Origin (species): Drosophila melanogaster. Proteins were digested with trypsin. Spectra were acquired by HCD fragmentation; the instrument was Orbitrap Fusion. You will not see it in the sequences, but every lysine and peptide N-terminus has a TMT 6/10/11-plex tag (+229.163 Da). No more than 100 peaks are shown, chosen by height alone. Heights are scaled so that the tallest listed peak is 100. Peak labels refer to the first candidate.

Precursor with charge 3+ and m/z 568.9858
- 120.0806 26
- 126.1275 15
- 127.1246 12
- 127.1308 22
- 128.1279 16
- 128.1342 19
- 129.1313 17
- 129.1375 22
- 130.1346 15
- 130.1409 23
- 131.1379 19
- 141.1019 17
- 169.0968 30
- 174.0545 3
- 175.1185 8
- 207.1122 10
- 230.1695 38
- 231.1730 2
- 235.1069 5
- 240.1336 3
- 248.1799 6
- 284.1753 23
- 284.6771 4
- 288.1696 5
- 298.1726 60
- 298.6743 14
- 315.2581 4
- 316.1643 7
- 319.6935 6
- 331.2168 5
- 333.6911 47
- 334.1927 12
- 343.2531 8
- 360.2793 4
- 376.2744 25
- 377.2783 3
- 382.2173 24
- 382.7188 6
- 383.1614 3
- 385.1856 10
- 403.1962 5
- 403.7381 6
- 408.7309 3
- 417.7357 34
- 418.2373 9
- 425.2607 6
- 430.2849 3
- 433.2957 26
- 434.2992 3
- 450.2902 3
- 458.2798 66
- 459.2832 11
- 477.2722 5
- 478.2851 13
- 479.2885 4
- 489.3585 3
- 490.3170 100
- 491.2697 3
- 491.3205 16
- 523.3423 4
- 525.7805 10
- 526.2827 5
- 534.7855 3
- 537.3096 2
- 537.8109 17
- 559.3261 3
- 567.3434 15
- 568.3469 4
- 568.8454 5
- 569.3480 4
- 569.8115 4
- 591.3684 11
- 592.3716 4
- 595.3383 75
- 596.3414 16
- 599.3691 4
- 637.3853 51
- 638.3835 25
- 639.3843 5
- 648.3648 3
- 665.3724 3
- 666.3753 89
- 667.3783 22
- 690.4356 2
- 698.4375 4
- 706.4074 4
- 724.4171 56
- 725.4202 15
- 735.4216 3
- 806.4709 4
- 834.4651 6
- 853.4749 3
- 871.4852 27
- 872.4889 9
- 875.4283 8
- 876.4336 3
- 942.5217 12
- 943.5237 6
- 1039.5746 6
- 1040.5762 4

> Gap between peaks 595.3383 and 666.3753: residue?
Peak-to-peak difference 71.0370; matches alanine (A), residue mass 71.0371.

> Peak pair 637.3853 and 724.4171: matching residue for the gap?
The match is serine (S): gap 87.0318, residue mass 87.0320.

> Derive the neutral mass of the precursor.
Evaluating 3 × (m/z − 1.00728) gives 1703.936 Da.

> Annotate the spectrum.
120.08 = imm. F; 126.13 = reporter; 127.12 = reporter; 127.13 = reporter; 128.13 = reporter; 128.13 = reporter; 129.13 = reporter; 129.14 = reporter; 130.13 = reporter; 130.14 = reporter; 131.14 = reporter; 141.10 = int(AP-28); 169.10 = int(AP); 207.11 = int(FS-28); 230.17 = tag ion; 231.17 = tag ion 13C; 235.11 = int(FS); 240.13 = int(APA); 298.17 = b3^2+; 298.67 = b3^2+ 13C; 315.26 = a1; 316.16 = int(PAF); 333.69 = b4^2+; 334.19 = b4^2+ 13C; 343.25 = b1; 376.27 = y1; 377.28 = y1 13C; 382.22 = b5^2+; 382.72 = b5^2+ 13C; 403.20 = int(PAFS); 408.73 = b6-18^2+; 417.74 = b6^2+; 418.24 = b6^2+ 13C; 430.28 = a2; 433.30 = y2; 434.30 = y2 13C; 458.28 = b2; 459.28 = b2 13C; 490.32 = y3; 491.27 = b7^2+; 491.32 = y3 13C; 525.78 = b8-18^2+; 526.28 = b8-18^2+ 13C; 534.79 = b8^2+; 567.34 = a3; 568.35 = a3 13C; 595.34 = b3; 596.34 = b3 13C; 637.39 = y4; 638.38 = a4; 639.38 = a4 13C; 648.36 = b4-18; 666.38 = b4; 667.38 = b4 13C; 706.41 = y5-18; 724.42 = y5; 725.42 = y5 13C; 806.47 = a6; 834.47 = b6; 853.47 = y6-18; 871.49 = y6; 872.49 = y6 13C; 942.52 = y7; 943.52 = y7 13C; 1039.57 = y8; 1040.58 = y8 13C

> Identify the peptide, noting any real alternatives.
LDHAPAFSFGGK - near certain

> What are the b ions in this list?
b1, b2, b3, b4, b5, b6, b7 and b8.